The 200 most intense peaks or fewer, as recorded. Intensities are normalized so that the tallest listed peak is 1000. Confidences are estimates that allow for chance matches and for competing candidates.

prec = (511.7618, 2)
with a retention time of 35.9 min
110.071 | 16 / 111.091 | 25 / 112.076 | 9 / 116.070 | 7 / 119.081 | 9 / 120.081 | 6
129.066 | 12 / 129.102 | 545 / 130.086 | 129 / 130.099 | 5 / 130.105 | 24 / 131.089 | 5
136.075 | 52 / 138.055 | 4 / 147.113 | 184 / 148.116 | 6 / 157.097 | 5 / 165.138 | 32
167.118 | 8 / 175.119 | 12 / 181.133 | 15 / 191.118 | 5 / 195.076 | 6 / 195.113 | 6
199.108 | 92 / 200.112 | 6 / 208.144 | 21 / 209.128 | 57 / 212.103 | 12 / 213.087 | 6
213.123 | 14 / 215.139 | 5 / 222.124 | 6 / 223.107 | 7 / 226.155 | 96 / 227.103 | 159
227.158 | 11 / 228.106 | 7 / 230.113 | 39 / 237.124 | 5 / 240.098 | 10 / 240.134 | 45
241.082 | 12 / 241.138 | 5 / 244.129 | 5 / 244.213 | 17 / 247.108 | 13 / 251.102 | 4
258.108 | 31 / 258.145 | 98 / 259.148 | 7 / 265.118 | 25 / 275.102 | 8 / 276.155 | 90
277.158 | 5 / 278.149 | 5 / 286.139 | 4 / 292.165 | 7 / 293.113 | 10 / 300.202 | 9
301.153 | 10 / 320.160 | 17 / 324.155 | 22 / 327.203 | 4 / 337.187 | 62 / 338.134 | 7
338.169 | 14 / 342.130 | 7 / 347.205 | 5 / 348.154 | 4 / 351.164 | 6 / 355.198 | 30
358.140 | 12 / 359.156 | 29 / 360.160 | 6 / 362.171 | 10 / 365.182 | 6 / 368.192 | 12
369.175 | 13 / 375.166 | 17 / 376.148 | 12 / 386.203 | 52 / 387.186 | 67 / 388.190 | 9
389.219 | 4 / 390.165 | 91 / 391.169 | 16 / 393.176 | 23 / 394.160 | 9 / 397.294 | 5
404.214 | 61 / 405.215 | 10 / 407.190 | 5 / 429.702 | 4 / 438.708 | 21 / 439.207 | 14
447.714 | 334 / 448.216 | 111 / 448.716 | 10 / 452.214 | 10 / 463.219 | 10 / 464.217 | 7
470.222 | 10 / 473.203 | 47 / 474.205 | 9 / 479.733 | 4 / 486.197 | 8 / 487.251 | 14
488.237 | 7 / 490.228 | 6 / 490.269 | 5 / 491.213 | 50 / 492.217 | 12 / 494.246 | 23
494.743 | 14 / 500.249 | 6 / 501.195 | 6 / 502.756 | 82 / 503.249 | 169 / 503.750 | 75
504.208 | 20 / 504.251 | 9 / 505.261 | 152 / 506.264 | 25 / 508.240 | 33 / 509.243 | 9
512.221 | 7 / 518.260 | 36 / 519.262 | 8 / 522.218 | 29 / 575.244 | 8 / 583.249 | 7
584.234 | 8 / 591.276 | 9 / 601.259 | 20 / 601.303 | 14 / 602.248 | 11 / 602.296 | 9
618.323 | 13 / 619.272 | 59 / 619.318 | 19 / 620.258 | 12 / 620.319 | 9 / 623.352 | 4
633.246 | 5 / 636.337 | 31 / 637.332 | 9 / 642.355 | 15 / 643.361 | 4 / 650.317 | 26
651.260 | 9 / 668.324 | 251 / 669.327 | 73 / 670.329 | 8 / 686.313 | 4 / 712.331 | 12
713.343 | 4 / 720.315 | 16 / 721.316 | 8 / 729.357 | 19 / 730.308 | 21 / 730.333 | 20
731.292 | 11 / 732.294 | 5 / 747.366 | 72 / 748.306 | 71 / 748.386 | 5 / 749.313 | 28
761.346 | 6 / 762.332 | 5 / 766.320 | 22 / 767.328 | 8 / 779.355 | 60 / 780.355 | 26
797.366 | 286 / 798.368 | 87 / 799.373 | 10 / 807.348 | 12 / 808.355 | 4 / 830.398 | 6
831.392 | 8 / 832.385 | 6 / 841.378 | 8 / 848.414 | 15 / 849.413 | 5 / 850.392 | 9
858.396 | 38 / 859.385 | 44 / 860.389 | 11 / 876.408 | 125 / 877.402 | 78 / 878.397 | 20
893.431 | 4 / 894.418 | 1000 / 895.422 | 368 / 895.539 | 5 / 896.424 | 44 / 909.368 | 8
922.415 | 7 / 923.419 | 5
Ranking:
1. KPEYTQEK, 99%
Elemental formula: C45H71N11O16
Theoretical neutral mass: 1021.5080 Da
Intensity explained: 83%
Residues the ladder does not order: none
Identified fragments: y1-H2O (129.10), y1-NH3 (130.09), y1-H2O M+1 (130.11), y1-NH3 M+1 (131.09), Imm-Y (136.08), y1 (147.11), y1 M+1 (148.12), PE-CO internal (199.11), PE-CO internal M+1 (200.11), b2-H2O (208.14), b2-NH3 (209.13), TQ-H2O internal (212.10), b2 (226.16), PE internal (227.10), b2 M+1 (227.16), PE internal M+1 (228.11), TQ internal (230.11), YT-CO internal (237.12), QE-H2O internal (240.10), y4-H2O^2 (244.13), YT-H2O internal (247.11), QE internal (258.11), y2-H2O (258.15), y2-H2O M+1 (259.15), YT internal (265.12), EY-H2O internal (275.10), y2 (276.16), y2 M+1 (277.16), EY internal (293.11), b5-H2O^2 (301.15), a3 (327.20), b3-H2O (337.19), b3-NH3 (338.17), b3 (355.20), TQE internal (359.16), TQE internal M+1 (360.16), b6-H2O^2 (365.18), YTQ-H2O internal (375.17), EYT-H2O internal (376.15), y3-H2O (386.20), y3-NH3 (387.19), y3-NH3 M+1 (388.19), PEY internal (390.17), PEY internal M+1 (391.17), YTQ internal (393.18), EYT internal (394.16), y3 (404.21), y3 M+1 (405.22), b7-H2O^2 (429.70), b7^2 (438.71), b7^2 M+1 (439.21), y7^2 (447.71), y7^2 M+1 (448.22), y7^2 M+2 (448.72), y4-H2O (487.25), y4-NH3 (488.24), a4 (490.27), PEYT internal (491.21), PEYT internal M+1 (492.22), b4-H2O (500.25), parent-H2O^2 (502.76), parent-NH3^2 (503.25), parent-NH3^2 M+1 (503.75), parent-NH3^2 M+2 (504.25), y4 (505.26), y4 M+1 (506.26), b4 (518.26), b4 M+1 (519.26), EYTQ internal (522.22), b5-H2O (601.30), PEYTQ internal (619.27), y5-H2O (650.32), y5 (668.32), y5 M+1 (669.33), y5 M+2 (670.33), b6-H2O (729.36), b6-NH3 (730.33), b6 (747.37), y6-H2O (779.36), y6-H2O M+1 (780.36), y6 (797.37), y6 M+1 (798.37), y6 M+2 (799.37), a7 (848.41), a7 M+1 (849.41), b7-H2O (858.40), b7-NH3 (859.39), b7-NH3 M+1 (860.39), b7 (876.41), y7 (894.42), y7 M+1 (895.42), y7 M+2 (896.42)

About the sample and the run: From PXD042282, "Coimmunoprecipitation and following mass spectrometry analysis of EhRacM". organism=Entamoeba histolytica HM-1:IMSS. The protein sample was treated with trypsin for digestion. The spectra were recorded on Orbitrap Fusion Lumos.